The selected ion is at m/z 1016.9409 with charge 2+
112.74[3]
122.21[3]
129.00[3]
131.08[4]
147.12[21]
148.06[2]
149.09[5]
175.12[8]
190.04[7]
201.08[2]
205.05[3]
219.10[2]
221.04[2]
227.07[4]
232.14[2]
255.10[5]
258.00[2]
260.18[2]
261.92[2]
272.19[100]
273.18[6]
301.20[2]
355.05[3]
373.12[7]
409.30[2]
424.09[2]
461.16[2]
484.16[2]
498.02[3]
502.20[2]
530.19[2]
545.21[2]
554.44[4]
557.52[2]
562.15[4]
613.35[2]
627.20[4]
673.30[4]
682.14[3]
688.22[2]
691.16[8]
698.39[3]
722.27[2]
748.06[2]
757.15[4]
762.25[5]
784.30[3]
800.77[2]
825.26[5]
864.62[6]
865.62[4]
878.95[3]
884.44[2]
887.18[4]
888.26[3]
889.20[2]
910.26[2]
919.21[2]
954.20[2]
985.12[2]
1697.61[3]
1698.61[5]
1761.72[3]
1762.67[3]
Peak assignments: y1+ +R (175.12) | y2+ +P (272.19) | y6+ (688.22) | y7+ +H (825.26) | b1+ +[Acetyl]-M[Oxidation] (190.04) | b4+ +EDQ (562.15) | b5+ +E (691.16) | b6+ +A (762.25) | b15+ (1761.72) | y2-NH3+ (255.10) | b4-NH3+ (545.21) | b15+ iso1 (1762.67)
Interpretation: [Acetyl]-M[Oxidation]EDQEALGFEHMGLDPR
Confidence: very high, 99%
PTMs: acetylation on the N-terminus and oxidation on M1 | Chemical formula: C85H129N23O31S2 | Precursor error: +0.3 ppm | Share of listed intensity explained: 47% | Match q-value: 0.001 | From protein: Probable ATP-dependent RNA helicase DDX56 (Ddx56, Q9D0R4) | Residues: 1-17 | Residues the ladder does not order: E2-Q4, L7-E10, M12-D15

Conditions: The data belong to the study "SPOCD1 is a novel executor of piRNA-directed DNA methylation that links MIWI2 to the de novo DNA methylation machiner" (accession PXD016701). Organism(s): Mus musculus. Experimental condition: material: foetal testis; time: embryonic day 16.5; genotype: wild type; treatment: benzonase; extract: anti-HA immunoprecipitation. The peptides come from proteins digested with trypsin. Instrument: Orbitrap Fusion Lumos, HCD. Fragment masses are of low resolution, good to about 0.5 m/z.